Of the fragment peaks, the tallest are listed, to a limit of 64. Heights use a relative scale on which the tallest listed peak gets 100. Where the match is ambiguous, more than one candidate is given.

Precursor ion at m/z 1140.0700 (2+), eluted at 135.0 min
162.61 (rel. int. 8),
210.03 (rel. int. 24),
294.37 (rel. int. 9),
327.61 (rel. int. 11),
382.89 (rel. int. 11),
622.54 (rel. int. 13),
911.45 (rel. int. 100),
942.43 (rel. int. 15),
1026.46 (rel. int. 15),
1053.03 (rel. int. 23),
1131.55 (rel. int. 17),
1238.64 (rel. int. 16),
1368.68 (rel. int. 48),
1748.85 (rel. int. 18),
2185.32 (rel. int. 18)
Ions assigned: 911.45 y(7), 1026.46 y(8), 1238.64 y(10), 1053.03 y(18)^2, 942.43 b(9), 1368.68 b(13), 1131.55 prec-17^2
Proposed peptide: SSPLFHSADVVIDPYFEVEK (0.90)
Mods: none
Monoisotopic mass: 2278.1158 Da
Precursor error: +4.2 ppm
Cleavages seen: 5 of 19
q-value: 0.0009
Protein's organism: Caenorhabditis elegans
Order taken from the database: P3-D9, V11-I12, P14-K20

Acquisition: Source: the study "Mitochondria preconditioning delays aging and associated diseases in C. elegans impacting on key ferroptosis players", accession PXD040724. Organism: Caenorhabditis elegans. Sample conditions: material: whole worms; extract: tryptic digest of worm lysate. The protease used was trypsin. The instrument in this experiment was Q Exactive.